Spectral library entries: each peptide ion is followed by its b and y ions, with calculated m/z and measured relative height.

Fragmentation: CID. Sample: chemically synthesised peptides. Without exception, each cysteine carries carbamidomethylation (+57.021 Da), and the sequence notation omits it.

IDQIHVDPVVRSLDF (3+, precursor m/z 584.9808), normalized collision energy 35
166.086 5 y1
229.118 7 b2
281.113 15 y2
304.164 1 b5^2+
319.169 1 y5^2+
353.698 2 b6^2+
357.177 5 b3
368.703 2 y6^2+
394.197 1 y3
411.211 30 b7^2+
418.237 1 y7^2+
459.738 15 b8^2+
466.764 61 y8^2+
470.261 5 b4
481.229 4 y4
509.272 19 b9^2+
524.277 5 y9^2+
558.806 7 b10^2+
573.811 1 y10^2+
607.320 4 b5
637.330 33 y5
642.341 8 y11^2+
680.373 6 b12^2+
698.883 11 y12^2+
706.388 4 b6
736.399 98 y6
736.915 98 b13^2+
762.912 30 y13^2+
794.428 100 b14^2+
820.426 74 y14^2+
821.415 42 b7
835.467 6 y7
918.468 7 b8
932.520 27 y8
1017.536 5 b9
1047.547 3 y9
1116.605 1 b10
1146.615 1 y10
1283.674 1 y11

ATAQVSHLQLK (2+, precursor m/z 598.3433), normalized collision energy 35
173.092 2 b2
244.129 1 b3
260.197 12 y2
319.703 1 y5^2+
363.219 1 y6^2+
372.188 13 b4
388.255 11 y3
412.753 2 y7^2+
468.749 6 b9^2+
471.256 10 b5
476.782 16 y8^2+
501.340 26 y4
512.301 85 y9^2+
525.291 3 b10^2+
558.288 3 b6
562.825 26 y10^2+
638.398 24 y5
695.347 8 b7
725.430 100 y6
808.431 17 b8
824.499 55 y7
936.490 26 b9
952.557 12 y8
1023.595 10 y9
1049.574 24 b10

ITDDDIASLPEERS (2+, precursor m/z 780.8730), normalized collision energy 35
262.151 1 y2
330.166 1 b3
391.194 5 y3
409.206 1 y7^2+
444.725 1 y8^2+
445.193 2 b4
501.267 1 y9^2+
520.236 2 y4
560.220 7 b5
617.289 100 y5
673.304 10 b6
724.331 2 y13^2+
728.352 5 b13^2+
730.373 20 y6
744.341 10 b7
817.405 33 y7
831.373 8 b8
888.442 36 y8
944.457 27 b9
1001.526 6 y9
1041.510 1 b10
1116.553 2 y10
1170.552 1 b11
1231.580 1 y11
1299.595 1 b12
1346.607 3 y12
1447.655 1 y13

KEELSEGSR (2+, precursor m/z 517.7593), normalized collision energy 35
175.119 8 y1
258.145 11 b2
262.151 3 y2
268.127 1 y5^2+
294.155 1 b5^2+
319.172 30 y3
387.187 18 b3
389.190 2 y7^2+
448.215 24 y4
500.271 47 b4
535.247 100 y5
587.304 5 b5
648.331 87 y6
716.346 7 b6
773.368 2 b7
777.374 48 y7
860.400 3 b8
906.416 1 y8

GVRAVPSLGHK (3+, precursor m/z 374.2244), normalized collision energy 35
147.113 3 y1
157.097 2 b2
157.103 2 b3^2+
171.100 1 y3^2+
192.621 1 b4^2+
227.642 5 y4^2+
242.156 17 b5^2+
271.158 1 y5^2+
284.172 1 y2
290.682 29 b6^2+
313.198 2 b3
319.685 100 y6^2+
334.198 15 b7^2+
341.193 28 y3
384.235 6 b4
390.740 7 b8^2+
404.737 1 y8^2+
419.251 1 b9^2+
454.277 17 y4
483.304 93 b5
487.780 11 b10^2+
532.322 1 y10^2+
541.309 22 y5
580.357 1 b6
638.362 35 y6
667.389 8 b7
780.473 1 b8
837.494 1 b9

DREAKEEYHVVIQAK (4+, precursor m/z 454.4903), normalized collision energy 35
147.113 3 y1
200.775 2 b5^3+
201.093 2 b3^2+
218.150 5 y2
230.150 1 y4^2+
243.789 1 b6^3+
272.135 3 b2
279.684 2 y5^2+
286.803 1 b7^3+
300.659 1 b5^2+
319.855 1 y8^3+
329.218 10 y6^2+
341.158 3 b8^3+
346.208 5 y3
362.870 1 y9^3+
365.180 8 b6^2+
386.844 33 b9^3+
397.748 9 y7^2+
401.178 35 b3
419.867 14 b10^3+
429.701 15 b7^2+
448.582 8 y11^3+
459.293 22 y4
472.215 83 b4
472.261 83 y12^3+
479.279 28 y8^2+
490.584 4 b12^3+
511.233 11 b8^2+
515.275 2 y13^3+
533.271 10 b13^3+
543.801 7 y9^2+
556.950 3 b14^3+
558.361 65 y5
567.309 2 y14^3+
579.762 100 b9^2+
600.310 13 b5
608.322 18 y10^2+
629.297 28 b10^2+
657.429 19 y6
672.370 1 y11^2+
678.831 14 b11^2+
729.353 1 b6
735.373 11 b12^2+
772.409 1 y13^2+
794.488 1 y7
799.402 6 b13^2+
834.921 1 b14^2+
858.395 1 b7
957.552 1 y8
1021.458 1 b8
1215.637 1 y10

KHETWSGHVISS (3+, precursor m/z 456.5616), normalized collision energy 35
193.082 20 y2
198.106 1 b3^2+
248.629 1 b4^2+
266.161 1 b2
271.650 1 y5^2+
300.161 1 y6^2+
306.166 2 y3
341.669 7 b5^2+
343.677 1 y7^2+
385.185 4 b6^2+
395.204 1 b3
405.234 1 y4
413.696 1 b7^2+
436.717 4 y8^2+
482.225 8 b8^2+
487.241 1 y9^2+
496.251 1 b4
531.759 37 b9^2+
542.293 1 y5
588.301 100 b10^2+
599.315 3 y6
620.291 3 y11^2+
631.817 66 b11^2+
682.331 1 b5
686.347 5 y7
769.363 1 b6
826.384 1 b7
872.426 1 y8
963.443 1 b8
973.474 1 y9
1062.512 1 b9
1102.516 1 y10

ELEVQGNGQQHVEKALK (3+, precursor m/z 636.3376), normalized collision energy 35
230.168 1 y4^2+
243.134 1 b2
260.197 1 y2
294.689 1 y5^2+
331.234 1 y3
344.224 1 y6^2+
372.177 2 b3
412.753 1 y7^2+
459.329 1 y4
471.245 2 b4
540.812 1 y9^2+
569.322 5 y10^2+
588.372 1 y5
599.304 2 b5
626.344 7 y11^2+
654.855 100 y12^2+
660.321 1 b12^2+
687.440 1 y6
718.884 62 y13^2+
724.842 1 b13^2+
768.418 27 y14^2+
770.368 1 b7
824.408 2 b15^2+
824.499 2 y7
827.389 1 b8
832.939 23 y15^2+
880.950 1 b16^2+
955.448 1 b9
1083.506 1 b10

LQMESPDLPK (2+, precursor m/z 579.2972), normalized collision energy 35
242.150 33 b2
244.166 11 y2
285.168 1 y5^2+
357.250 4 y3
373.190 6 b3
393.206 1 y7^2+
458.726 3 y8^2+
472.277 1 y4
502.233 8 b4
522.755 6 y9^2+
569.329 12 y5
589.265 1 b5
656.361 16 y6
686.318 1 b6
785.404 22 y7
801.345 4 b7
914.429 15 b8
916.444 100 y8
1011.482 1 b9
1044.503 1 y9

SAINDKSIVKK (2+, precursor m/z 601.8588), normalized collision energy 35
272.160 13 b3
275.208 28 y2
287.700 1 y5^2+
315.166 1 b6^2+
374.276 15 y3
386.203 6 b4
415.224 2 b8^2+
466.282 32 y8^2+
487.360 5 y4
501.230 44 b5
522.824 95 y9^2+
528.806 12 b10^2+
558.343 25 y10^2+
574.392 70 y5
629.325 11 b6
702.487 87 y6
716.357 10 b7
817.514 25 y7
829.441 28 b8
928.510 100 b9
931.557 51 y8
1044.641 13 y9
1056.605 61 b10

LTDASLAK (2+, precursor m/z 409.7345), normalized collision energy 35
147.113 1 y1
209.637 1 y4^2+
215.139 30 b2
218.150 1 y2
245.155 1 y5^2+
302.669 1 y6^2+
330.166 2 b3
331.234 1 y3
353.193 1 y7^2+
401.203 95 b4
418.266 4 y4
488.235 1 b5
489.303 7 y5
601.319 1 b6
604.330 100 y6
672.356 1 b7
705.378 21 y7

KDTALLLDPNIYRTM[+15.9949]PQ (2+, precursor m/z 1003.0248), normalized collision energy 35
345.177 1 b3
391.165 1 y3
416.214 1 b4
484.277 1 b9^2+
492.212 1 y4
529.298 4 b5
541.298 1 b10^2+
568.282 1 y9^2+
642.382 9 b6
648.313 4 y5
679.372 1 b12^2+
682.337 1 y11^2+
755.466 18 b7
757.422 3 b13^2+
795.421 1 y13^2+
811.377 6 y6
830.940 1 y14^2+
870.493 83 b8
881.464 16 y15^2+
924.461 2 y7
929.990 9 b16^2+
967.546 2 b9
1038.504 1 y8
1081.589 1 b10
1135.556 100 y9
1194.673 4 b11
1250.583 25 y10
1357.736 2 b12
1363.667 15 y11
1476.752 7 y12
1513.837 1 b13
1589.836 2 y13
1614.885 1 b14
1660.873 1 y14
1761.920 6 y15
1876.947 1 y16

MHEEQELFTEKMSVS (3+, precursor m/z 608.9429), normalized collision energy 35
199.578 1 b3^2+
205.118 2 y2
264.100 1 b4^2+
269.107 1 b2
276.147 1 y5^2+
292.150 2 y3
328.129 1 b5^2+
391.192 3 y7^2+
392.650 2 b6^2+
398.149 1 b3
423.191 5 y4
449.192 9 b7^2+
521.268 8 y9^2+
522.726 15 b8^2+
527.192 5 b4
551.286 9 y5
573.250 13 b9^2+
637.772 2 b10^2+
649.818 1 y11^2+
655.250 2 b5
680.328 8 y6
701.819 7 b11^2+
714.340 3 y12^2+
767.339 10 b12^2+
778.861 4 y13^2+
781.376 12 y7
784.293 9 b6
810.855 29 b13^2+
847.391 6 y14^2+
860.389 100 b14^2+
897.377 6 b7
928.444 6 y8
1041.529 1 y9
1044.446 3 b8
1145.493 1 b9
1170.571 1 y10
1274.536 1 b10